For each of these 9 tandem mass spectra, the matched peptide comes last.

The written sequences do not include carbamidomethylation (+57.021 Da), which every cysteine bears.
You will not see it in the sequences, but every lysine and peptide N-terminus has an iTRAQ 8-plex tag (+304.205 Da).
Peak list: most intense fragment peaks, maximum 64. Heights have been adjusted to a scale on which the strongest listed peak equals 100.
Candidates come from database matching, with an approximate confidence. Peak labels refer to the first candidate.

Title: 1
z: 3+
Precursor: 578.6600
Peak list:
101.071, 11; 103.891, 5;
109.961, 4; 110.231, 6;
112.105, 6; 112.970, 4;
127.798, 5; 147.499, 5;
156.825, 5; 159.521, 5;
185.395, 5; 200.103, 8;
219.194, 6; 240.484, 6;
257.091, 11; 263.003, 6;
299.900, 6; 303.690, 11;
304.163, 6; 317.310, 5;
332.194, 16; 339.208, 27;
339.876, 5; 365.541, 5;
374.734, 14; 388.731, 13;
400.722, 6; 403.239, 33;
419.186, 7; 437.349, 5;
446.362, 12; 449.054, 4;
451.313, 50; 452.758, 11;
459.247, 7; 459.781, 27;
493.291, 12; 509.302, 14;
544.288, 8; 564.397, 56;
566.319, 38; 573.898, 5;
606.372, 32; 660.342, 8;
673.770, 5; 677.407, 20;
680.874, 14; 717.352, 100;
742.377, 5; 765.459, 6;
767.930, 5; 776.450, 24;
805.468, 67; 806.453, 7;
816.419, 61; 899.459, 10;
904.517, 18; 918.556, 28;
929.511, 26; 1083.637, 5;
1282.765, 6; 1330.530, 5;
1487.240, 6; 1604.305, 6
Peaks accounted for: imm. Q = 101.071, y2 = 304.163, y3 = 419.186, b2 = 493.291, b3 = 606.372, y5 = 660.342, b4 = 677.407, y6 = 717.352, b5 = 805.468, y7 = 816.419, b6 = 918.556, y8 = 929.511
Top hit: STIAQLVGQLDER, very high
PTMs: only the fixed ones
Elemental formula: C67[13C]7H128N21[15N]O25
Measured neutral mass: 1732.958 Da
Residues the ladder does not order: S1-T2, Q9-L10, E12-R13

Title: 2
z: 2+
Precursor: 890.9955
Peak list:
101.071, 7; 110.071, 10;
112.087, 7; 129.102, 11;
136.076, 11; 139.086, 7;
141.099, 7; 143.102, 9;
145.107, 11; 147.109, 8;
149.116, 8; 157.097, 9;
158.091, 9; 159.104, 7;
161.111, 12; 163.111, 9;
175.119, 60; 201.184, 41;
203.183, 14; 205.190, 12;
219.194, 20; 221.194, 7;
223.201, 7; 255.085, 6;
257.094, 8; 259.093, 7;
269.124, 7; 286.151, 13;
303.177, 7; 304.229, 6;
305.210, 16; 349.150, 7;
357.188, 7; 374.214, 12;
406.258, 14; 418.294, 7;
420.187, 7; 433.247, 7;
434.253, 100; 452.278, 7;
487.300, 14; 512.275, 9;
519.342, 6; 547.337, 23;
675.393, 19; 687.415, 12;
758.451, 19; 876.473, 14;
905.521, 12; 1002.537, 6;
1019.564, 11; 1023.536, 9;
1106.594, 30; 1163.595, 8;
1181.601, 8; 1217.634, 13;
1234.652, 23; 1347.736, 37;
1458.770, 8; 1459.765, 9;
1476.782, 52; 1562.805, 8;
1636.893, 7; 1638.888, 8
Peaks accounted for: imm. Q = 101.071, imm. R-NH3 = 112.087, y1-NH3 = 158.091, y1 = 175.119, y2-NH3 = 286.151, y2 = 303.177, whole tag = 305.210, int SNF = 349.150, y3-NH3 = 357.188, y3 = 374.214, a1 = 406.258, int SNFA = 420.187, b1 = 434.253, y4 = 487.300, a2 = 519.342, b2 = 547.337, b3 = 675.393, y6 = 687.415, y7 = 758.451, b5 = 876.473, y8 = 905.521, y9-NH3 = 1002.537, y9 = 1019.564, b6 = 1023.536, y10 = 1106.594, b8-H2O = 1163.595, b8 = 1181.601, y11-NH3 = 1217.634, y11 = 1234.652, y12 = 1347.736
Top hit: ELQSNFASILAQR, very high
PTMs: only the fixed ones
Elemental formula: C71[13C]7H129N22[15N]O24
Measured neutral mass: 1779.976 Da
Residues the ladder does not order: none

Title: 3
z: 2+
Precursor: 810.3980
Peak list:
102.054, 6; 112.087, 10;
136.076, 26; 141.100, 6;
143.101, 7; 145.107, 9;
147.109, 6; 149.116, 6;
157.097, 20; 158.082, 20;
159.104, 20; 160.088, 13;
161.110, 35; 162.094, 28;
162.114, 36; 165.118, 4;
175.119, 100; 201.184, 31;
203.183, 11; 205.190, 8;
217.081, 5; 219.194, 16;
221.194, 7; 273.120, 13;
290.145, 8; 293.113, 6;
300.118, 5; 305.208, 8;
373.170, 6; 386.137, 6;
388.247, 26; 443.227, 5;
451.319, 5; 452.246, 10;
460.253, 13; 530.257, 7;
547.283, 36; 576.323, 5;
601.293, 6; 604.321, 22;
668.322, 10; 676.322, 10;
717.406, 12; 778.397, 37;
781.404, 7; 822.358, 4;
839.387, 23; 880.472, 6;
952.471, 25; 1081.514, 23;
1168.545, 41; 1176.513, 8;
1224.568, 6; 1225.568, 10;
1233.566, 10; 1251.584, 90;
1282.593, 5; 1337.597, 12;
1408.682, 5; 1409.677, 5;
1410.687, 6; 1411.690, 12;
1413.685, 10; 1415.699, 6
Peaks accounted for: imm. E = 102.054, imm. R-NH3 = 112.087, imm. Y = 136.076, y1 = 175.119, y2-NH3 = 273.120, y2 = 290.145, int SGLD = 373.170, y4-NH3 = 443.227, b1 = 452.246, y4 = 460.253, y5-NH3 = 530.257, y5 = 547.283, b3-CH4SO = 604.321, b3 = 668.322, y6 = 676.322, b4-CH4SO = 717.406, precursor-CH4SO++ = 778.397, b4 = 781.404, y7-NH3 = 822.358, y7 = 839.387, b5-CH4SO = 880.472, y8 = 952.471, y9 = 1081.514, y10 = 1168.545
Top hit: M[Oxidation]SEIYESGLDR, very high
PTMs: oxidation on M1
Elemental formula: C61[13C]7H110N17[15N]O25S
Measured neutral mass: 1618.781 Da
Residues the ladder does not order: G8-L9

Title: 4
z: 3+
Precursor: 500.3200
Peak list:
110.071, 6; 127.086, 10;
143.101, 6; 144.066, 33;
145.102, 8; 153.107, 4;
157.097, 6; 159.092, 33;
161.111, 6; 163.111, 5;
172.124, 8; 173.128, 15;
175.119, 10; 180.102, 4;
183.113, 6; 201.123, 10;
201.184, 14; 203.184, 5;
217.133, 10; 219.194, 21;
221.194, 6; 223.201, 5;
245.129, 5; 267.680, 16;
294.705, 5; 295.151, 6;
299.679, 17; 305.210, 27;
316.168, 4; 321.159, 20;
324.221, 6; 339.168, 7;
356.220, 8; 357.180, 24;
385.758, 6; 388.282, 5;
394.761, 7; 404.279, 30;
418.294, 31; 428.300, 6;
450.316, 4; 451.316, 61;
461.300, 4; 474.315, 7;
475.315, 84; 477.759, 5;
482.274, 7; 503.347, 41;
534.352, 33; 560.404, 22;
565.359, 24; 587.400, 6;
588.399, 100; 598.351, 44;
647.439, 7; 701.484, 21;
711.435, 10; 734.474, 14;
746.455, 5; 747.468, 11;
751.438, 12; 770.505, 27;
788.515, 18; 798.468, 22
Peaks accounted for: int IS-CO = 173.128, int IS-H2O = 183.113, int IS = 201.123, y2-CH4SO++ = 267.680, y2++ = 299.679, whole tag = 305.210, y3-CH4SO++ = 324.221, y3++ = 356.220, b1 = 418.294, y1 = 451.316, b2 = 475.315, y2-CH4SO = 534.352, a3 = 560.404, b3 = 588.399, y2 = 598.351, y3-CH4SO = 647.439, b4 = 701.484, y3 = 711.435, b5-H2O = 770.505, b5 = 788.515, y4 = 798.468
Top hit: IGIISLM[Oxidation]K, very high
PTMs: oxidation on M7
Elemental formula: C54[13C]14H123N15[15N]2O17S
Measured neutral mass: 1497.938 Da
Residues the ladder does not order: none

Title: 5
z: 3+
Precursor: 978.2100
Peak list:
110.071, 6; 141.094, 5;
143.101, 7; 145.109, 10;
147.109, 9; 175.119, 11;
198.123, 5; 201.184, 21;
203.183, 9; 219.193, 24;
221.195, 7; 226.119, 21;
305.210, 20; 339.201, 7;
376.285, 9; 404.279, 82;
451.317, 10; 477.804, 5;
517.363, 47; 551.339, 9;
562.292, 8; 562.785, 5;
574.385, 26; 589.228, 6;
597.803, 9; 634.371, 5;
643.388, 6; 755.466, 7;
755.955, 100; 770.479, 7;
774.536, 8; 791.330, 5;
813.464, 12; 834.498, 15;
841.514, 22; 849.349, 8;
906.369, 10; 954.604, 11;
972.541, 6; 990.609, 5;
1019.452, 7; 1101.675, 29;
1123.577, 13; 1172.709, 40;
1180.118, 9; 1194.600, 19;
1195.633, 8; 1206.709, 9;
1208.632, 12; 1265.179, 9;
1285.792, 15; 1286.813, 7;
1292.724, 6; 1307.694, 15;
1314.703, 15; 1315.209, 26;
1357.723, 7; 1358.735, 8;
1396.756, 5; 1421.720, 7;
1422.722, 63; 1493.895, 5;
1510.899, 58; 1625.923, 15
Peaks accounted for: y1 = 175.119, int PQ-CO = 198.123, int PQ = 226.119, whole tag = 305.210, int PQL = 339.201, a1 = 376.285, b1 = 404.279, y5++ = 477.804, b2 = 517.363, y6++ = 551.339, b3 = 574.385, y8++ = 643.388, y10++ = 755.955, y3 = 770.479, y11++ = 813.464, b5 = 834.498, y4 = 841.514, y5 = 954.604, precursor-NH3+++ = 972.541, y6 = 1101.675, b7 = 1123.577, y7 = 1172.709, y17++ = 1180.118, b8 = 1194.600, y18++ = 1208.632, y19++ = 1265.179, y8 = 1285.792, b9 = 1307.694, b10 = 1422.722, y10-NH3 = 1493.895, y10 = 1510.899, y11 = 1625.923
Top hit: VLGPYCEALDPQLAFIAYKR, very high
PTMs: only the fixed ones
Elemental formula: C122[13C]14H214N32[15N]2O35S
Measured neutral mass: 2931.608 Da
Residues the ladder does not order: P4-Y5, C6-E7, P11-Q12, Y18-K19

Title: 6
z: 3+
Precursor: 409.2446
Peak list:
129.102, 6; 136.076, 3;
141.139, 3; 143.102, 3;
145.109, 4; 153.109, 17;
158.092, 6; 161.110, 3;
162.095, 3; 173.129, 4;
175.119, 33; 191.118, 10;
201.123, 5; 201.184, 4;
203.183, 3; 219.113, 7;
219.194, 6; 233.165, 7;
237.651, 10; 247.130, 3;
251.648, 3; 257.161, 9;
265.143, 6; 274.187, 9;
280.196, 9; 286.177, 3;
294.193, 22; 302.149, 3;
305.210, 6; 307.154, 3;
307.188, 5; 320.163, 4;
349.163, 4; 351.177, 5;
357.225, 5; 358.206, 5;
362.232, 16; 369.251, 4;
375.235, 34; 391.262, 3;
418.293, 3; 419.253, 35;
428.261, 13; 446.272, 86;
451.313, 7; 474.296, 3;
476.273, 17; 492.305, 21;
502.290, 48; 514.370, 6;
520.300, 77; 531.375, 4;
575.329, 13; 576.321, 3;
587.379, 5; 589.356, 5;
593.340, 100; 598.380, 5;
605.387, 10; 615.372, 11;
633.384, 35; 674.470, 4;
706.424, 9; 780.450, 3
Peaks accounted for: y1-NH3 = 158.092, int TV-CO = 173.129, y1 = 175.119, int FA-CO = 191.118, int TV = 201.123, int FA = 219.113, y2-NH3 = 257.161, y2 = 274.187, whole tag = 305.210, y3-H2O = 357.225, y3-NH3 = 358.206, b1 = 362.232, y3 = 375.235, a2 = 391.262, b2 = 419.253, y4-H2O = 428.261, y4 = 446.272, a3 = 492.305, b3-H2O = 502.290, b3 = 520.300, y5-H2O = 575.329, y5 = 593.340, a4 = 605.387, b4-H2O = 615.372, b4 = 633.384, y6 = 706.424, b5 = 780.450
Top hit: GGTLFATVR, very high
PTMs: only the fixed ones
Elemental formula: C48[13C]7H92N15[15N]O15
Measured neutral mass: 1224.712 Da
Residues the ladder does not order: none

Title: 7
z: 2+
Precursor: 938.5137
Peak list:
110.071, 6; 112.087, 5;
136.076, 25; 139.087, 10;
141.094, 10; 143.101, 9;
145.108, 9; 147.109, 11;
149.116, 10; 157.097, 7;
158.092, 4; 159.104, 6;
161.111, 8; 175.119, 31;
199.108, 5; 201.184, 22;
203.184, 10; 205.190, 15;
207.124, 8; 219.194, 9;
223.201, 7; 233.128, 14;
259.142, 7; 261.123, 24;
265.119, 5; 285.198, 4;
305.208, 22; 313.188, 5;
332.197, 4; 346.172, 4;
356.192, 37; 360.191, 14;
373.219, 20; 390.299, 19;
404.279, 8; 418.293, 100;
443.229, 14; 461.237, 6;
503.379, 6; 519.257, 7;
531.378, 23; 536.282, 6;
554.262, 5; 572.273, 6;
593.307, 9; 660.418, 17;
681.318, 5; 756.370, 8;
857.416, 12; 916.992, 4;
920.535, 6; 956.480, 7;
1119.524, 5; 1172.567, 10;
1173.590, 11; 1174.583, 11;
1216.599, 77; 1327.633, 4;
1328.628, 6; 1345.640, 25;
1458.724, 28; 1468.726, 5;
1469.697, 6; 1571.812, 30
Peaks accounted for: imm. R-NH3 = 112.087, imm. Y = 136.076, y1-NH3 = 158.092, y1 = 175.119, int PT = 199.108, int PY-CO = 233.128, y2-NH3 = 259.142, int PY = 261.123, int TY = 265.119, y3-NH3 = 356.192, int PYV = 360.191, y3 = 373.219, a1 = 390.299, b1 = 418.293, int PYVT = 461.237, a2 = 503.379, y4-NH3 = 519.257, b2 = 531.378, y4 = 536.282, y5 = 593.307, b3 = 660.418, y6 = 756.370, y7 = 857.416, b5 = 920.535, y8 = 956.480, y10 = 1216.599, y11-H2O = 1327.633, y11-NH3 = 1328.628, y11 = 1345.640, y12 = 1458.724
Top hit: LIEPYVTYGYPTR, very high
PTMs: only the fixed ones
Elemental formula: C82[13C]7H134N19[15N]O24
Measured neutral mass: 1875.013 Da
Residues the ladder does not order: P4-Y5, P11-T12

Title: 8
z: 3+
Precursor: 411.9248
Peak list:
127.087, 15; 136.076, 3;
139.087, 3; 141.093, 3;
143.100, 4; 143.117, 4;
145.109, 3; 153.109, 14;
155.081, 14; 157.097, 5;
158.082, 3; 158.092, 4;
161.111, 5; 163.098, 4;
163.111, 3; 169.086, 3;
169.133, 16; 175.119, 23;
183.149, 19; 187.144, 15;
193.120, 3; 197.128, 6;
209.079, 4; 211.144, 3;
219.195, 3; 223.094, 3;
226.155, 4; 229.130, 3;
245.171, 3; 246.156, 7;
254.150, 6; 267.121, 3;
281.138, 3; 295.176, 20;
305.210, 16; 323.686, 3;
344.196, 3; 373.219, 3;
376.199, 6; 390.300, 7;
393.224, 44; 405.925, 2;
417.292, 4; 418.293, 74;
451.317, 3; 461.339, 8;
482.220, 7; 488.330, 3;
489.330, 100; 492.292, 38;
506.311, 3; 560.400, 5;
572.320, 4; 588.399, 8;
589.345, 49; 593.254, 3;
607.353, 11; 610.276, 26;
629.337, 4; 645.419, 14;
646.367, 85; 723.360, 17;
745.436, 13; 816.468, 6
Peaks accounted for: int GP-CO = 127.087, int GP = 155.081, int VG = 157.097, y1-NH3 = 158.092, int PV-CO = 169.133, y1 = 175.119, int PV = 197.128, y2-NH3 = 229.130, y2 = 246.156, int VGP = 254.150, y5++ = 295.176, whole tag = 305.210, y6++ = 323.686, int PVF = 344.196, y7++ = 373.219, y3-NH3 = 376.199, a1 = 390.300, y3 = 393.224, precursor-H2O+++ = 405.925, b1 = 418.293, a2 = 461.339, b2 = 489.330, y4 = 492.292, a3 = 560.400, y5-NH3 = 572.320, b3 = 588.399, y5 = 589.345, y6-NH3 = 629.337, b4 = 645.419, y6 = 646.367, y7 = 745.436, y8 = 816.468
Top hit: LAVGPVFAR, very high
PTMs: only the fixed ones
Elemental formula: C51[13C]7H96N15[15N]O13
Measured neutral mass: 1232.753 Da
Residues the ladder does not order: none

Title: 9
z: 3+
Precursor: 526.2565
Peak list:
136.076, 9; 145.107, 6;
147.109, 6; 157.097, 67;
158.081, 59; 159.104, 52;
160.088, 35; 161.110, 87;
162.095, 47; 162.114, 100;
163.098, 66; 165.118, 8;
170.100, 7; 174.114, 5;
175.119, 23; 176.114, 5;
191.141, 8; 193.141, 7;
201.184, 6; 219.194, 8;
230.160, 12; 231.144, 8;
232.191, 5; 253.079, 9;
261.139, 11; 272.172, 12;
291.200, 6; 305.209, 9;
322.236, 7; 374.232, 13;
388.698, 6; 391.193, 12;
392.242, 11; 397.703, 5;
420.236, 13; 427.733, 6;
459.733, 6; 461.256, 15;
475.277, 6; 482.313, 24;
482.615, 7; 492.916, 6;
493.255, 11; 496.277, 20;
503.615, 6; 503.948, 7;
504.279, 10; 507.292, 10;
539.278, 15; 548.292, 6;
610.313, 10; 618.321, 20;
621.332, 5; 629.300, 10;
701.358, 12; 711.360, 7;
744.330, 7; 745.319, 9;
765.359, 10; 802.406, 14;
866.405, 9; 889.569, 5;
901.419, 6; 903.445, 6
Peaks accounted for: y1 = 175.119, y3 = 391.193, b1 = 392.242, y4 = 504.279, b2 = 539.278, b3 = 610.313, y5 = 618.321, y6-CH4SO = 701.358, b4 = 711.360, y6 = 765.359, y7-CH4SO = 802.406, y7 = 866.405
Top hit: SM[Oxidation]ATTM[Oxidation]NLSER, high
PTMs: oxidation on M2 and oxidation on M6
Elemental formula: C55[13C]7H109N18[15N]O24S2
Measured neutral mass: 1575.748 Da
Residues the ladder does not order: S9-E10

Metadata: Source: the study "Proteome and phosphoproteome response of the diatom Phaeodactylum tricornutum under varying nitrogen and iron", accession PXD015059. Taxonomy: Phaeodactylum tricornutum. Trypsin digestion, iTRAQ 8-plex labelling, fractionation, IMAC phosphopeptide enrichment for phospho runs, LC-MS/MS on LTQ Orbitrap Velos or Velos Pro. Proteolysis was carried out with trypsin. The instrument was LTQ Orbitrap Velos.